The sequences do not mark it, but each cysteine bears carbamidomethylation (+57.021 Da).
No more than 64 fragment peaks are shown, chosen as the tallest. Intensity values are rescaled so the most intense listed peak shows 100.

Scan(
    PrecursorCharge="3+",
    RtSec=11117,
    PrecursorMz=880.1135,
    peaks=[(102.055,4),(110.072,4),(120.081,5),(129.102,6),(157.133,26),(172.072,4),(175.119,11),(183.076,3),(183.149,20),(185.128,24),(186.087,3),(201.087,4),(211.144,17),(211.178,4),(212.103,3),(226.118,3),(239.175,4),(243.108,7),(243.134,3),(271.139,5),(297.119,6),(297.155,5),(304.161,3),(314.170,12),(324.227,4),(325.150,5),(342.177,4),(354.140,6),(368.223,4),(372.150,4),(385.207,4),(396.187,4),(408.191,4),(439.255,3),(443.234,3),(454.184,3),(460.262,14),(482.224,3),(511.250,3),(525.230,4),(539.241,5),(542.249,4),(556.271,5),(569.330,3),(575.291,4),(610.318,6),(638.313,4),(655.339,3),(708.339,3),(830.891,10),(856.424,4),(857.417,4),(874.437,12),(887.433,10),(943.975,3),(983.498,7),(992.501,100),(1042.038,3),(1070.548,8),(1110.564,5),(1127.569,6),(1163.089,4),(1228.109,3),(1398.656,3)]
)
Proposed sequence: ALEANGVPIIGTSPESIDVAEDRER
Chance of being right: 0.99
Not ruled out: n/a
Calculated monoisotopic mass: 2637.3246 Da
Precursor error: -2.2 ppm
From protein: Carbamoyl phosphate synthase large chain (carB, A0ABR4R870)
Species: Bordetella bronchiseptica
Precursor neutral mass: 2637.319 Da
Order taken from the database: A1-L2, G11-S13, P14-D18, V19-E21
Ion assignments: 992.50 = y18++ | 157.13 = a2 | 185.13 = b2 | 183.15 = internal PI-CO | 211.14 = internal PI | 460.26 = y3 | 874.44 = y7 | 314.17 = b3 | 175.12 = y1 | 830.89 = y15++ | 887.43 = y16++ | 1070.55 = y20++ | 983.50 = y18-H2O++ | 243.11 = internal ANG | 1127.57 = y21++ | 539.24 = b6-NH3 | 556.27 = b6 | 271.14 = internal NGV | 1163.09 = y22++ | 324.23 = internal PII | 172.07 = internal NG | 575.29 = y4 | 342.18 = internal ANGV | 638.31 = b7-NH3 | 857.42 = y7-NH3 | 856.42 = y7-H2O | 102.06 = imm(E) | 385.21 = b4 | 201.09 = internal EA | 372.15 = internal EANG | 243.13 = internal LE | 1398.66 = y12-NH3 | 708.34 = y12++ | 943.98 = y17++ | 482.22 = b5-NH3 | 1042.04 = y19++ | 304.16 = y2 | 183.08 = internal EA-H2O | 443.23 = y3-NH3 | 655.34 = b7 | 186.09 = internal AN | 569.33 = internal PIIGTS

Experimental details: Species sampled: Bordetella bronchiseptica. Recorded for this sample: material: cells; medium: Stainer-Scholte medium. Digestion was done with trypsin. The spectra were recorded on Q Exactive.